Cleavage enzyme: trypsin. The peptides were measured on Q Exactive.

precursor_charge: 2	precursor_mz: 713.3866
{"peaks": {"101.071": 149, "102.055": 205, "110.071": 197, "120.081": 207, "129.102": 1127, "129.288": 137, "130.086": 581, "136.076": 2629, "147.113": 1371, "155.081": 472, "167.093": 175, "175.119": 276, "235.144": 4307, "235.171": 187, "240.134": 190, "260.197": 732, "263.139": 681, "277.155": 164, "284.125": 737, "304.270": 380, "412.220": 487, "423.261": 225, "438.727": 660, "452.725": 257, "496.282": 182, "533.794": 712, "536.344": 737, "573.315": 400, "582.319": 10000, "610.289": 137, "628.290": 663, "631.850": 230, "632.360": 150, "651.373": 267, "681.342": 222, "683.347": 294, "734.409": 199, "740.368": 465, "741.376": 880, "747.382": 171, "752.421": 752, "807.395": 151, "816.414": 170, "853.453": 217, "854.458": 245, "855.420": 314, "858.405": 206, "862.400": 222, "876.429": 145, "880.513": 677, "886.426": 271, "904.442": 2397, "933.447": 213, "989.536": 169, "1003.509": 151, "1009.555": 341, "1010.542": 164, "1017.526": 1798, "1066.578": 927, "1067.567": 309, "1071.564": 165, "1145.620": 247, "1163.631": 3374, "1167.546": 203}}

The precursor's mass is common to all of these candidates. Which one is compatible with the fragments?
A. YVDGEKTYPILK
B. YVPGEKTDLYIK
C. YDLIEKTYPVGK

The peptide is YVPGEKTDLYIK (B). b and y ions matched: 6 for A, 15 for B and 2 for C.

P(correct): 99%
Explained peaks:
102.055 → imm E
129.102 → y1-H2O
130.086 → y1-NH3
136.076 → imm Y
147.113 → y1
155.081 → internal PG
235.144 → a2
260.197 → y2
263.139 → b2
277.155 → internal LY
284.125 → internal PGE
412.220 → internal PGEK
423.261 → y3
533.794 → y9²⁺
536.344 → y4
573.315 → y10-H2O²⁺
582.319 → y10²⁺
628.290 → internal PGEKTD
631.850 → y11²⁺
651.373 → y5
734.409 → y6-H2O
752.421 → y6
880.513 → y7
1003.509 → b9
1009.555 → y8
1066.578 → y9
1145.620 → y10-H2O
1163.631 → y10